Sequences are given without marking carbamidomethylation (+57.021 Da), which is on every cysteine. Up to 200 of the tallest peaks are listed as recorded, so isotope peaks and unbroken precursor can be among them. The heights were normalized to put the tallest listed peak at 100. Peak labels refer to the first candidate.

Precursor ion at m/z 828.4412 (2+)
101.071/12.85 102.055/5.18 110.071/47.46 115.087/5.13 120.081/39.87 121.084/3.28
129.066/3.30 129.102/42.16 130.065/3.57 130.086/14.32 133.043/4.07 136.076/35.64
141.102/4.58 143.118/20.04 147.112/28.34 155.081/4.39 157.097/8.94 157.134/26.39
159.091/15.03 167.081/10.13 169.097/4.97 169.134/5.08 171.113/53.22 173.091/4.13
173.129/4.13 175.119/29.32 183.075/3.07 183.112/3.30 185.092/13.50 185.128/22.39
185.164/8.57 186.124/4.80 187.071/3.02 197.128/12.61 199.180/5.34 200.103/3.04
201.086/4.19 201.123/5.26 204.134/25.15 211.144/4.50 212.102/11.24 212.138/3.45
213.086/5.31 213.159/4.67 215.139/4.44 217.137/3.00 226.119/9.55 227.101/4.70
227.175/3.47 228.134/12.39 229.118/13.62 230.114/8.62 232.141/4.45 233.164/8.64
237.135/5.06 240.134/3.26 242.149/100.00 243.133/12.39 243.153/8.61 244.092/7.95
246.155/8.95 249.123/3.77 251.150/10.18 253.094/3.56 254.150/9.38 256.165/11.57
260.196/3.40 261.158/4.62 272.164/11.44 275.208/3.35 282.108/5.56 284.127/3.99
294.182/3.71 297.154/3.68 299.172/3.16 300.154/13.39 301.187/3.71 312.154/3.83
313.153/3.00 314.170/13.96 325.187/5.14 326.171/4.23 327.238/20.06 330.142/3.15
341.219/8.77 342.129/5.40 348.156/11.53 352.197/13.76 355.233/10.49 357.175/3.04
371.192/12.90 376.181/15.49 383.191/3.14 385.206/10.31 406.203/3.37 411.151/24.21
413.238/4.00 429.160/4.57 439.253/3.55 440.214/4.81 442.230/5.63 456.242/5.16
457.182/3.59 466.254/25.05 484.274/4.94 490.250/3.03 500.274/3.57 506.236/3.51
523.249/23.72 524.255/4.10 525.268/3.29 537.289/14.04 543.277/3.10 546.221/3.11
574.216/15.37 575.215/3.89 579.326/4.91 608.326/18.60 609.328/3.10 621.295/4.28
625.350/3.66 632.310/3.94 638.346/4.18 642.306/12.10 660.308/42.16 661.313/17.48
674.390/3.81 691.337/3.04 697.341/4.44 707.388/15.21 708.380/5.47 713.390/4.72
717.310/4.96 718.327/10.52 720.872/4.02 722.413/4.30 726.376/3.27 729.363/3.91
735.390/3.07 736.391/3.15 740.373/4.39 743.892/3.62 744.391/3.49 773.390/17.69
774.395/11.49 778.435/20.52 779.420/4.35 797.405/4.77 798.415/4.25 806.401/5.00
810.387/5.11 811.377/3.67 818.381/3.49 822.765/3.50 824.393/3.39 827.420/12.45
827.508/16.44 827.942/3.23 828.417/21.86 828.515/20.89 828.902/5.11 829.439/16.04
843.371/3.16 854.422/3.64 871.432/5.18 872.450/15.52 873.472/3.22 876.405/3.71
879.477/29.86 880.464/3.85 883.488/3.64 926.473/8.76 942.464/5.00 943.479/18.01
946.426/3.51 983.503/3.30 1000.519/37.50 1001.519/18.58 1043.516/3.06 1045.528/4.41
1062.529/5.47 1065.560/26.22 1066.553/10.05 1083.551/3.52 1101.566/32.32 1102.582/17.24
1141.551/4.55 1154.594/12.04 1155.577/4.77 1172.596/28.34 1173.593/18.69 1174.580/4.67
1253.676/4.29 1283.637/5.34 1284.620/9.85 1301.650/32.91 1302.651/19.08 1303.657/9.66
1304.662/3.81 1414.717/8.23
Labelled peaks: 147.112 (y1+ +K), 204.134 (y2+ +G), 376.181 (y4+ +GN[Deamidated]), 523.249 (y5+ +F), 660.308 (y6+ +H), 773.390 (y7+ +I), 1000.519 (y10+ +GAV), 1101.566 (y11+ +T), 1172.596 (y12+ +A), 1301.650 (y13+ +E), 1414.717 (y14+ +I), 171.113 (b2+ +VA), 242.149 (b3+ +A), 355.233 (b4+ +I), 484.274 (b5+ +E), 883.488 (b10+), 129.102 (y1-H2O+), 130.086 (y1-NH3+), 186.124 (y2-H2O+), 926.473 (y9-NH3+), 1083.551 (y11-H2O+), 1154.594 (y12-H2O+), 1155.577 (y12-NH3+), 1283.637 (y13-H2O+), 1284.620 (y13-NH3+), 638.346 (b7-H2O+), 143.118 (a2+), 327.238 (a4+), 101.071 (GA-CO internal), 129.066 (GA internal), 155.081 (AT-H2O internal), 157.134 (AI-CO internal), 173.091 (AT internal), 183.075 (EA-H2O internal), 185.128 (AI internal), 185.164 (VI-CO internal), 201.086 (EA internal), 212.102 (ATG-H2O internal), 213.159 (VI internal), 215.139 (IE-CO internal), 228.134 (GAV internal), 230.114 (ATG internal), 243.133 (IE internal), 251.150 (IH internal), 256.165 (AAI internal), 314.170 (AIE internal), 341.219 (GAVI internal), 385.206 (AAIE internal), 457.182 (HFGN[Deamidated] internal), 102.055 (immonium E), 110.071 (immonium H), 120.081 (immonium F), 121.084 (immonium F isotope), 243.153 (b3+ isotope), 524.255 (y5+ isotope), 661.313 (y6+ isotope), 774.395 (y7+ isotope), 1001.519 (y10+ isotope), 1173.593 (y12+ isotope), 1302.651 (y13+ isotope), 1303.657 (y13+ 2nd isotope), 1304.662 (y13+ 3rd isotope)
Hits: {"VAAIEATGAVIHFGN[Deamidated]GK": "99%"}
Matched intensity: 50%
Order not shown by the fragments: V1-A2, G8-V10, G14-N15

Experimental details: Derived from Homo sapiens. Sample details: run type: fraction series; strain: MHCC97H; material: cells; health: hepatocellular carcinoma; method: Q Exactive, data-dependent LC-MS/MS. Fragmented using HCD.